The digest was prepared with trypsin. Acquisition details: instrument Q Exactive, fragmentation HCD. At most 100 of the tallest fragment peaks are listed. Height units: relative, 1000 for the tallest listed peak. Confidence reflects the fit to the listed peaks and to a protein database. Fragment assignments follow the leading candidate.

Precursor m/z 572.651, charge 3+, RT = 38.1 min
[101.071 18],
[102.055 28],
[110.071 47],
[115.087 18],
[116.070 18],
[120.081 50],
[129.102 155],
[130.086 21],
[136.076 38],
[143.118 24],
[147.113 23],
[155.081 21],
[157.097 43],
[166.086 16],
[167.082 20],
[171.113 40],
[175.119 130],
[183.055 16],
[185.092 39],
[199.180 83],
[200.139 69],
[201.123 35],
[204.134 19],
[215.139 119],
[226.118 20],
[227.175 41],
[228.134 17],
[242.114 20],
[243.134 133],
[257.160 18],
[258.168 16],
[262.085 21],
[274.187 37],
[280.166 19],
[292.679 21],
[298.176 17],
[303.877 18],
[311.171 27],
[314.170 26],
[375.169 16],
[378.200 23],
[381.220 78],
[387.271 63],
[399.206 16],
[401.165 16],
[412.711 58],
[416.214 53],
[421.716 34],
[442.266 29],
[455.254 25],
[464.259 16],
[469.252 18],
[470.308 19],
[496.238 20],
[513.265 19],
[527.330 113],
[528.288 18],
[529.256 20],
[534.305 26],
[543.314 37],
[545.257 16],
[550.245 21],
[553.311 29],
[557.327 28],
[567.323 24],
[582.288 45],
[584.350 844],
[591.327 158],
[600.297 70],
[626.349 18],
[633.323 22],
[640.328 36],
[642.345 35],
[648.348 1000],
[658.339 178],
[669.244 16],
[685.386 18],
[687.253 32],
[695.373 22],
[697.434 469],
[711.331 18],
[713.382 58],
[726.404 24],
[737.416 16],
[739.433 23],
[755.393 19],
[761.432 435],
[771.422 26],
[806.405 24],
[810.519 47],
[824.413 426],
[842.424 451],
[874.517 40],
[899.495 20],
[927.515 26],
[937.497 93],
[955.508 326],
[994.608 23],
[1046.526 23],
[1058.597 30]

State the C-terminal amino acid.
Arginine, symbol R.

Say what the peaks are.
{"175.12": "y1 +R", "274.19": "y2 +V", "387.27": "y3 +I", "534.31": "y4 +M[Oxidation]", "591.33": "y5 +G", "648.35": "y6 +G", "761.43": "y7 +L", "381.22": "y7++", "874.52": "y8 +I", "1058.60": "y10 +PS", "243.13": "b2 +LE", "314.17": "b3 +A", "442.27": "b4 +K", "543.31": "b5 +T", "658.34": "b6 +D", "755.39": "b7 +P", "378.20": "b7++", "842.42": "b8 +S", "421.72": "b8++", "955.51": "b9 +I", "257.16": "y2-NH3", "470.31": "y4-CH4SO", "527.33": "y5-CH4SO", "584.35": "y6-CH4SO", "697.43": "y7-CH4SO", "810.52": "y8-CH4SO", "994.61": "y10-CH4SO", "640.33": "b6-H2O", "824.41": "b8-H2O", "412.71": "b8-H2O++", "937.50": "b9-H2O", "469.25": "b9-H2O++", "215.14": "a2", "927.52": "a9", "143.12": "int. LG-CO", "157.10": "int. PS-CO", "167.08": "int. PS-H2O", "171.11": "int. LG", "185.09": "int. PS", "199.18": "int. IL-CO", "200.14": "int. AK", "201.12": "int. SI", "227.18": "int. IL", "228.13": "int. LGG", "262.09": "int. GGM[Oxidation]", "280.17": "int. PSI-H2O", "298.18": "int. PSI", "375.17": "int. LGGM[Oxidation]", "401.17": "int. TDPS", "416.21": "int. AKTD", "102.06": "immonium E"}

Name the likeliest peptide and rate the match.
1. LEAKTDPSILGGM[Oxidation]IVR | 0.99

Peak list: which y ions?
y1, y2, y3, y4, y5, y6, y7, y8 and y10.

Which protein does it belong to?
ATP synthase peripheral stalk subunit OSCP, mitochondrial (ATP5PO, P48047), residues 173 to 188.